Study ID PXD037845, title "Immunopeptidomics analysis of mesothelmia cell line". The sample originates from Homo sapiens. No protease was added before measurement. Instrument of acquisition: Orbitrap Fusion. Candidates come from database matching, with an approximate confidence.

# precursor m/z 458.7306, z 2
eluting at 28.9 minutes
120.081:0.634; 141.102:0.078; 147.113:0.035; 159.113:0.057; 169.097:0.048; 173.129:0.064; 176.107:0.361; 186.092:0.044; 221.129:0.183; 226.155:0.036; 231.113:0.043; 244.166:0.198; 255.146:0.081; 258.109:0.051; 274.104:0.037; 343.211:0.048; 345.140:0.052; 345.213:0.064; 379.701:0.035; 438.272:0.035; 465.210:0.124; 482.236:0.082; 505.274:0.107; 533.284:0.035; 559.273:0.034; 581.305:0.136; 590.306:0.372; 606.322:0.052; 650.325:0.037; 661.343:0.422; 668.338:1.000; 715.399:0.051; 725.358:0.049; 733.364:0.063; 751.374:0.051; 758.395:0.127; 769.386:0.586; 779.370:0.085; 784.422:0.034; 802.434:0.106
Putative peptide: FTSVRSGY (prob. 0.99)
PTMs: none; Intensity explained: 58%; Bonds covered: 4 of 7; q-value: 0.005; Taxon: Homo sapiens
Identified fragments: 120.081 F immonium | 221.129 a2 | 231.113 b2-H2O | 343.211 internal SVR | 465.210 y4-NH3 | 482.236 y4 | 581.305 y5 | 650.325 y6-H2O | 661.343 b6-NH3 | 668.338 y6 | 751.374 y7-H2O | 769.386 y7